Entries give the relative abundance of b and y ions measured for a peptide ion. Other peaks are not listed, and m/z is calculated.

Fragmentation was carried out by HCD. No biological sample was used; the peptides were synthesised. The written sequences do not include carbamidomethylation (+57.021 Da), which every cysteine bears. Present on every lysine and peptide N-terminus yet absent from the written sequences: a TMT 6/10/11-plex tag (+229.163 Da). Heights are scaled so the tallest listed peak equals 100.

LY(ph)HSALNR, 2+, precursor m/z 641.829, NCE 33
productMz=175.119 | relInt=100 | annotation=y1
productMz=289.162 | relInt=21 | annotation=y2
productMz=343.254 | relInt=22 | annotation=b1
productMz=402.246 | relInt=17 | annotation=y3
productMz=405.691 | relInt=6 | annotation=b4^2
productMz=441.210 | relInt=12 | annotation=b5^2
productMz=473.283 | relInt=13 | annotation=y4
productMz=497.752 | relInt=10 | annotation=b6^2
productMz=554.773 | relInt=28 | annotation=b7^2
productMz=560.315 | relInt=16 | annotation=y5
productMz=586.284 | relInt=13 | annotation=b2
productMz=697.374 | relInt=14 | annotation=y6
productMz=723.343 | relInt=12 | annotation=b3
productMz=810.375 | relInt=5 | annotation=b4
productMz=881.412 | relInt=16 | annotation=b5
productMz=940.404 | relInt=19 | annotation=y7
productMz=994.496 | relInt=19 | annotation=b6
productMz=1108.539 | relInt=32 | annotation=b7

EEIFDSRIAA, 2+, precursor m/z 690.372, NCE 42
productMz=161.092 | relInt=6 | annotation=y2
productMz=274.176 | relInt=3 | annotation=y3
productMz=359.213 | relInt=22 | annotation=b1
productMz=430.277 | relInt=4 | annotation=y4
productMz=488.255 | relInt=43 | annotation=b2
productMz=517.309 | relInt=100 | annotation=y5
productMz=553.788 | relInt=12 | annotation=b7^2
productMz=601.339 | relInt=30 | annotation=b3
productMz=610.330 | relInt=1 | annotation=b8^2
productMz=632.336 | relInt=3 | annotation=y6
productMz=645.848 | relInt=1 | annotation=b9^2
productMz=748.408 | relInt=12 | annotation=b4
productMz=779.405 | relInt=3 | annotation=y7
productMz=863.435 | relInt=32 | annotation=b5
productMz=892.489 | relInt=5 | annotation=y8
productMz=950.467 | relInt=5 | annotation=b6
productMz=1021.531 | relInt=4 | annotation=y9

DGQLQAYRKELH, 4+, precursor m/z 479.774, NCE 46
productMz=156.077 | relInt=100 | annotation=y1
productMz=269.161 | relInt=10 | annotation=y2
productMz=345.197 | relInt=49 | annotation=b1
productMz=398.203 | relInt=2 | annotation=y3
productMz=402.219 | relInt=77 | annotation=b2
productMz=456.285 | relInt=1 | annotation=y5^2
productMz=530.277 | relInt=84 | annotation=b3
productMz=537.817 | relInt=5 | annotation=y6^2
productMz=549.979 | relInt=5 | annotation=b10^3
productMz=573.335 | relInt=15 | annotation=y7^2
productMz=581.314 | relInt=2 | annotation=b8^2
productMz=637.364 | relInt=8 | annotation=y8^2
productMz=643.361 | relInt=9 | annotation=b4
productMz=693.906 | relInt=2 | annotation=y9^2
productMz=755.461 | relInt=1 | annotation=y4
productMz=771.420 | relInt=2 | annotation=b5
productMz=842.457 | relInt=3 | annotation=b6